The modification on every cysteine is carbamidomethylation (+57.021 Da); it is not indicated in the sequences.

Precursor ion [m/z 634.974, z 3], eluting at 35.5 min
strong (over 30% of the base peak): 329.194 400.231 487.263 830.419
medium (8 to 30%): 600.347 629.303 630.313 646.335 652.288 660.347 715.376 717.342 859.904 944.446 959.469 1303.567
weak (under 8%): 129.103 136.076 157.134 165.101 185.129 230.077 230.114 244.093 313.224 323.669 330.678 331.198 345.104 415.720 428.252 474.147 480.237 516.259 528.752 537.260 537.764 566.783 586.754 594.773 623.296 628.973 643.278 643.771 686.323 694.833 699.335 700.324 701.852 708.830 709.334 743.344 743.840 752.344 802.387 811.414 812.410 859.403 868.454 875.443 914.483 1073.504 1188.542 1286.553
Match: KALDSN[+0.9840]SLENDDLSAPGR
Confidence in the match: confident
Modifications: deamidation on N6; Molecular formula: C77H127N23O33; Calculated mass: 1901.8967 Da; Bond coverage: 12 of 17; Protein: Leucine-rich repeat flightless-interacting protein 1 (LRRFIP1, Q32MZ4); Organism: Homo sapiens; Neutral mass: 1901.900 Da; Residues whose order the peaks leave open: K1-L3, S5-N6, P16-R18
Fragment assignments: 157.134 internal AL-CO; 165.101 y3(2+); 185.129 internal AL; 230.077 internal ND; 244.093 internal EN; 313.224 b3; 329.194 y3; 345.104 internal NDD; 400.231 y4; 415.720 b8(2+); 428.252 b4; 474.147 internal ENDD; 480.237 b9(2+); 487.263 y5; 528.752 b10-NH3(2+); 537.260 b10(2+); 537.764 b10(2+) iso1; 594.773 b11(2+); 600.347 y6; 628.973 parent-H2O(3+); 629.303 parent-NH3(3+); 630.313 b6; 643.278 b12-H2O(2+); 643.771 b12-NH3(2+); 652.288 b12(2+); 699.335 b7-H2O; 708.830 b13(2+); 709.334 b13(2+) iso1; 715.376 y7; 717.342 b7; 743.344 b14-H2O(2+); 743.840 b14-NH3(2+); 752.344 b14(2+); 812.410 b8-H2O; 830.419 b8; 944.446 y9; 959.469 b9; 1073.504 b10; 1188.542 b11; 1286.553 b12-NH3; 1303.567 b12

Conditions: The origin of the sample is Homo sapiens. The proteins were cleaved with trypsin. The spectra were recorded with HCD fragmentation.